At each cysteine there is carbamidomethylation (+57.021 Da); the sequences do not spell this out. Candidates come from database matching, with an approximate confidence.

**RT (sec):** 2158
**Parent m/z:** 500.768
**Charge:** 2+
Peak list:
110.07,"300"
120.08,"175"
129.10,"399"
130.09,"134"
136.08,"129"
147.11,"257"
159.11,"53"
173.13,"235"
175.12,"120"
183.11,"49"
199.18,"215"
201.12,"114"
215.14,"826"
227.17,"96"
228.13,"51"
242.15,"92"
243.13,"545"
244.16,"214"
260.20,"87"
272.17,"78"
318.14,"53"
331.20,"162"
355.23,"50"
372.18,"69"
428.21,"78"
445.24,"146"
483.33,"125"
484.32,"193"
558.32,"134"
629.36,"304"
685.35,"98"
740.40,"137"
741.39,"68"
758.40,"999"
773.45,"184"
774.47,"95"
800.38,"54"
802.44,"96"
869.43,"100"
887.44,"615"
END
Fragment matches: [(758.40, "y7+"), (215.14, "a2+"), (887.44, "y8+"), (243.13, "b2+"), (129.10, "y1-H2O+"), (629.36, "y6+"), (147.11, "y1+"), (244.16, "y2+"), (331.20, "y3+"), (445.24, "y4+"), (740.40, "y7-H2O+"), (558.32, "y5+"), (130.09, "y1-NH3+"), (869.43, "y8-H2O+"), (428.21, "y4-NH3+"), (372.18, "b3+"), (228.13, "int. LN")]
Candidate: IEEALNSPK (confidence 99%)
Modifications: none | Monoisotopic mass: 999.5237 Da | Matched intensity: 65% | Cleavages seen: 8 of 8 | Neutral mass: 999.521 Da

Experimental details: Sample: Cricetulus griseus. Conditions of this sample: strain: CHO-K1 (monoclonal antibody producing); material: cells; medium: SFM-II; treatment: 37 °C (no shift). Protease for the digest: trypsin. Instrument: Orbitrap Eclipse, HCD.